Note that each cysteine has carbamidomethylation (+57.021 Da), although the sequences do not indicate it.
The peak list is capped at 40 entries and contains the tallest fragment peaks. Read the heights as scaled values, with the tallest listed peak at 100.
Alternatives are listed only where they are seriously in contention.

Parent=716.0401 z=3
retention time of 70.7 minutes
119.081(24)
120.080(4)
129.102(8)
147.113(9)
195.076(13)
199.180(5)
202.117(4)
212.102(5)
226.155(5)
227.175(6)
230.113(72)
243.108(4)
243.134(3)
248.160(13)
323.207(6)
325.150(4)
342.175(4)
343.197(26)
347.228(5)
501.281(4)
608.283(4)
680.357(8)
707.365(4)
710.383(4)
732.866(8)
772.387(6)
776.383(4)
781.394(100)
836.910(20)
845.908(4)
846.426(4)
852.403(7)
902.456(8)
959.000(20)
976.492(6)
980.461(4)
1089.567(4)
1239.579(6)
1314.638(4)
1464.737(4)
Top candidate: TQLLEPPKGTTGAGDGFEVTK
Assignment confidence: 99%
Other possibilities: n/a
Chemical formula: C94H152N24O33 | Explained intensity: 81% | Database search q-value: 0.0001 | Precursor neutral mass: 2145.098 Da | Stretches of unproven order: T1-Q2, P7-K8, G9-T11, G12-A13, G14-D15, G16-E18
Marked peaks: 120.080 (Imm-F) | 129.102 (y1-H2O) | 147.113 (y1) | 199.180 (internal LL-CO) | 202.117 (a2) | 212.102 (b2-H2O) | 226.155 (internal PK) | 227.175 (internal LL) | 230.113 (b2) | 243.134 (internal LE) | 248.160 (y2) | 323.207 (internal PPK) | 343.197 (b3) | 347.228 (y3) | 680.357 (y6) | 732.866 (y15 2+) | 772.387 (y16-H2O 2+) | 781.394 (y16 2+) | 836.910 (y17-H2O 2+) | 845.908 (y17 2+) | 852.403 (y8) | 902.456 (y18 2+) | 959.000 (y19 2+) | 980.461 (y10) | 1239.579 (y13) | 1464.737 (y15)

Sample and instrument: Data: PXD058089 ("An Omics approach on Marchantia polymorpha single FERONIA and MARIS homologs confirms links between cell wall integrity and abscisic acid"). Taxonomy: Marchantia polymorpha. Sample details: run type: fraction series; material: thallus with rhizoids; pooled conditions: Tak-1, Tak-2, Mpfer-1, Mpmri-1; extract: strong cation exchange fractionation; fraction: SCX fraction 6. Peptides were generated by digestion with trypsin. Instrument used: Q Exactive Plus. Fragmentation used: HCD.